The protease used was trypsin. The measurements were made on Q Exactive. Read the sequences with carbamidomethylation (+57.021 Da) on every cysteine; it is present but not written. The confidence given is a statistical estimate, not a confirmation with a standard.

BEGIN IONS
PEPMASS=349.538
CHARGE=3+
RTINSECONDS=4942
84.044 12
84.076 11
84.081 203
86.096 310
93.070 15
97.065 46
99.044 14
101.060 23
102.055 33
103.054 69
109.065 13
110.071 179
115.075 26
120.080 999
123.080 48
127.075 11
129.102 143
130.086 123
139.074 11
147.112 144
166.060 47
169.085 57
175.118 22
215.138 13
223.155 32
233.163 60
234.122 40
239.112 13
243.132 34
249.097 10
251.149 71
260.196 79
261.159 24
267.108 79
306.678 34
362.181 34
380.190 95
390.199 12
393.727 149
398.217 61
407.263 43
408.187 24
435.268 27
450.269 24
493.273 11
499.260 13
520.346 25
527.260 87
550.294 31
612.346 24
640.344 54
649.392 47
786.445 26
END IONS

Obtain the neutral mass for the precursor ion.
The m/z less the proton mass (1.00728), all multiplied by 3, is 1045.592 Da.

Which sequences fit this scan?
* FIHELFLK (prob. 99%)

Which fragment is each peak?
84.044 -> E-H2O immonium, 84.081 -> K-NH3 immonium, 86.096 -> L/I immonium, 102.055 -> E immonium, 110.071 -> H immonium, 120.080 -> F immonium, 129.102 -> y1-H2O, 130.086 -> y1-NH3, 147.112 -> y1, 215.138 -> int EL-CO, 223.155 -> int IH-CO, 233.163 -> a2, 239.112 -> int HE-CO, 243.132 -> int EL, 249.097 -> int HE-H2O, 251.149 -> int IH, 260.196 -> y2, 261.159 -> b2, 267.108 -> int HE, 362.181 -> int IHE-H2O, 380.190 -> int IHE, 390.199 -> int ELF, 393.727 -> y6(2+), 398.217 -> b3, 407.263 -> y3, 450.269 -> y7(2+), 493.273 -> int IHEL, 499.260 -> a4, 520.346 -> y4, 527.260 -> b4, 612.346 -> a5, 640.344 -> b5, 649.392 -> y5, 786.445 -> y6

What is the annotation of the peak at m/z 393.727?
The peak at m/z 393.727 is assigned to y6(2+), which represents the last 6 residues (HELFLK), charge 2+.

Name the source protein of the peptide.
COR domain-containing protein (MEDL_18956, A0A8S3RD33), residues 199 to 206 (other genes whose proteins hold it: 9).